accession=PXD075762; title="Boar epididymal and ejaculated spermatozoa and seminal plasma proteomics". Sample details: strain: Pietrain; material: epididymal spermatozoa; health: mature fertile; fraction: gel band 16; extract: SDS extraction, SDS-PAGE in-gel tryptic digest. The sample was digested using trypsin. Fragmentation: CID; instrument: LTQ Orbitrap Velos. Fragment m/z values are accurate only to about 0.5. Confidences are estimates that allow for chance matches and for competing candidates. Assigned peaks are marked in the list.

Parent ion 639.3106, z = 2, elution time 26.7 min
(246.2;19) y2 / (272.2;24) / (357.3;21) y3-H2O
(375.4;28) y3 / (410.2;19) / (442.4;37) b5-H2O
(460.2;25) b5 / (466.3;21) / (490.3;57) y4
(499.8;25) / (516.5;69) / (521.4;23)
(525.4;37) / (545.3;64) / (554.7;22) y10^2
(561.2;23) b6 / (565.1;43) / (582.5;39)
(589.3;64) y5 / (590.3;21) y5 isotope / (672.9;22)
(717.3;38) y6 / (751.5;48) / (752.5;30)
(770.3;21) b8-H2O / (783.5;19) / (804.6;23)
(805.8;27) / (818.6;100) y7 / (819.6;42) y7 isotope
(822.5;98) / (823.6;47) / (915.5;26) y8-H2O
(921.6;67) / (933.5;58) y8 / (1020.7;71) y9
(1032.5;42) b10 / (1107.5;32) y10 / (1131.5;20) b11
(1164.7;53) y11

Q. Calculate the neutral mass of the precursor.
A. That works out to 1276.607 Da: (m/z − 1.00728) × 2.

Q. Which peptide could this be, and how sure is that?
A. IGSSDTQVDEVK, 90%

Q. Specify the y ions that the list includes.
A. y2, y3, y4, y5, y6, y7, y8, y9, y10 and y11.

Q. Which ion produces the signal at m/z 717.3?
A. Assignment for m/z 717.3: y6, i.e. the last 6 residues (QVDEVK), charge 1+.